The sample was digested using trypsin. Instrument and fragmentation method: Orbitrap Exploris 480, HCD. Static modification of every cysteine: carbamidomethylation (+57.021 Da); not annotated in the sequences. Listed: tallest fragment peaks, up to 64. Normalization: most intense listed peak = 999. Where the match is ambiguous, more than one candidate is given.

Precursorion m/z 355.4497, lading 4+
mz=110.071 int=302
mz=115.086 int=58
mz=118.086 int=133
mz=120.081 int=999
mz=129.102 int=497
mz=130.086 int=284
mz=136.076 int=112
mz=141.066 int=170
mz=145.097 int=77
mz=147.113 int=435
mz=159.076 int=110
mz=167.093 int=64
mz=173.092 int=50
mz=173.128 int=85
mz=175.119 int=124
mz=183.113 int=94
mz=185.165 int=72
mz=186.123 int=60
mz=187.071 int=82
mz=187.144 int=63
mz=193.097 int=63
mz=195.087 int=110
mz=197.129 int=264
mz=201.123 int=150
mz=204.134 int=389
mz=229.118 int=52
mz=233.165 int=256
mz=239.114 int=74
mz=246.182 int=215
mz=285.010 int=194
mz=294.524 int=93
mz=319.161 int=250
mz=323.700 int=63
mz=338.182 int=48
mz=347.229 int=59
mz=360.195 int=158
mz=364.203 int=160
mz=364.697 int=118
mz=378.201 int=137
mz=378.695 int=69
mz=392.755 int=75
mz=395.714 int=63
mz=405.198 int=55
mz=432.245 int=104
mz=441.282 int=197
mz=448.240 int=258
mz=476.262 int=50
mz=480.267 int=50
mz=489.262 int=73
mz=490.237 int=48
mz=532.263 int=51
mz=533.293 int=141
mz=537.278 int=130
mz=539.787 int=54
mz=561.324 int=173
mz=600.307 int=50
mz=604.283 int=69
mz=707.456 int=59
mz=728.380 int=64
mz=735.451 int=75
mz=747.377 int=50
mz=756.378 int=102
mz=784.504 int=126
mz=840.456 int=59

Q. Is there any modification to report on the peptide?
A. Reportable modification: yes; deamidation on N11.

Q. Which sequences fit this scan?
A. QLVTHGHITIN(+0.98)GK, probability 99%

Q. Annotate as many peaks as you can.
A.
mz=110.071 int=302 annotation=H immonium
mz=115.086 int=58 annotation=unassigned
mz=118.086 int=133 annotation=unassigned
mz=120.081 int=999 annotation=unassigned
mz=129.102 int=497 annotation=y1-H2O
mz=130.086 int=284 annotation=y1-NH3
mz=136.076 int=112 annotation=unassigned
mz=141.066 int=170 annotation=unassigned
mz=145.097 int=77 annotation=unassigned
mz=147.113 int=435 annotation=y1
mz=159.076 int=110 annotation=unassigned
mz=167.093 int=64 annotation=unassigned
mz=173.092 int=50 annotation=unassigned
mz=173.128 int=85 annotation=unassigned
mz=175.119 int=124 annotation=unassigned
mz=183.113 int=94 annotation=unassigned
mz=185.165 int=72 annotation=unassigned
mz=186.123 int=60 annotation=y2-H2O
mz=187.071 int=82 annotation=unassigned
mz=187.144 int=63 annotation=unassigned
mz=193.097 int=63 annotation=unassigned
mz=195.087 int=110 annotation=unassigned
mz=197.129 int=264 annotation=unassigned
mz=201.123 int=150 annotation=unassigned
mz=204.134 int=389 annotation=y2
mz=229.118 int=52 annotation=unassigned
mz=233.165 int=256 annotation=unassigned
mz=239.114 int=74 annotation=unassigned
mz=246.182 int=215 annotation=unassigned
mz=285.010 int=194 annotation=unassigned
mz=294.524 int=93 annotation=unassigned
mz=319.161 int=250 annotation=y3
mz=323.700 int=63 annotation=unassigned
mz=338.182 int=48 annotation=int VTH
mz=347.229 int=59 annotation=unassigned
mz=360.195 int=158 annotation=y10^3
mz=364.203 int=160 annotation=unassigned
mz=364.697 int=118 annotation=unassigned
mz=378.201 int=137 annotation=b7-H2O^2
mz=378.695 int=69 annotation=b7-NH3^2
mz=392.755 int=75 annotation=unassigned
mz=395.714 int=63 annotation=unassigned
mz=405.198 int=55 annotation=unassigned
mz=432.245 int=104 annotation=y4
mz=441.282 int=197 annotation=unassigned
mz=448.240 int=258 annotation=unassigned
mz=476.262 int=50 annotation=unassigned
mz=480.267 int=50 annotation=unassigned
mz=489.262 int=73 annotation=y9^2
mz=490.237 int=48 annotation=unassigned
mz=532.263 int=51 annotation=unassigned
mz=533.293 int=141 annotation=y5
mz=537.278 int=130 annotation=unassigned
mz=539.787 int=54 annotation=y10^2
mz=561.324 int=173 annotation=unassigned
mz=600.307 int=50 annotation=unassigned
mz=604.283 int=69 annotation=unassigned
mz=707.456 int=59 annotation=unassigned
mz=728.380 int=64 annotation=unassigned
mz=735.451 int=75 annotation=unassigned
mz=747.377 int=50 annotation=unassigned
mz=756.378 int=102 annotation=b7-NH3
mz=784.504 int=126 annotation=unassigned
mz=840.456 int=59 annotation=y8

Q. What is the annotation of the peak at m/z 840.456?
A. The m/z 840.456 peak is y8, meaning the last 8 residues (GHITINGK), charge 1+.

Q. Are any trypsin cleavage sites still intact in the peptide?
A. Count: 0.